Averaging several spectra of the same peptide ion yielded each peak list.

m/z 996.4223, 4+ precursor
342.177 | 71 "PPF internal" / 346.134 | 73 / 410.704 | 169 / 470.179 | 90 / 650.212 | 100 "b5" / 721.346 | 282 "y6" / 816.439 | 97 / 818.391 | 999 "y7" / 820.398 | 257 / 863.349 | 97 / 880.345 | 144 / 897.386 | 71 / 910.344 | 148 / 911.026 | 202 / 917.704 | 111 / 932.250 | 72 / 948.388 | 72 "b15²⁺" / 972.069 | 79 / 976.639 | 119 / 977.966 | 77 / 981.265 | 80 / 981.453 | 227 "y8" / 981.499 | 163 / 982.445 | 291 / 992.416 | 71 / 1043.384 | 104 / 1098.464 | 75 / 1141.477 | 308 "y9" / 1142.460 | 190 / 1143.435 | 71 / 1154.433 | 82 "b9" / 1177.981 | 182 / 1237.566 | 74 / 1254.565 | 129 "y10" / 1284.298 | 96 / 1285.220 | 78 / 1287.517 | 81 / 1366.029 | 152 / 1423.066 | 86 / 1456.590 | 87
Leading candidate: C[Carbamidomethyl]LSEC[Carbamidomethyl]FEDLPALC[Carbamidomethyl]YHQC[Carbamidomethyl]VATNC[Carbamidomethyl]LC[Carbamidomethyl]YPPFSNEK [90%]
PTMs: carbamidomethylation on C1, carbamidomethylation on C5, carbamidomethylation on C13, carbamidomethylation on C17, carbamidomethylation on C22 and carbamidomethylation on C24
Monoisotopic mass: 3981.6599 Da
Stretches of unproven order: C1-C5, F6-L9, P10-H15, Q16-C22, P27-K32

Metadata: The sample derives from Zea mays. Frag. method: CID.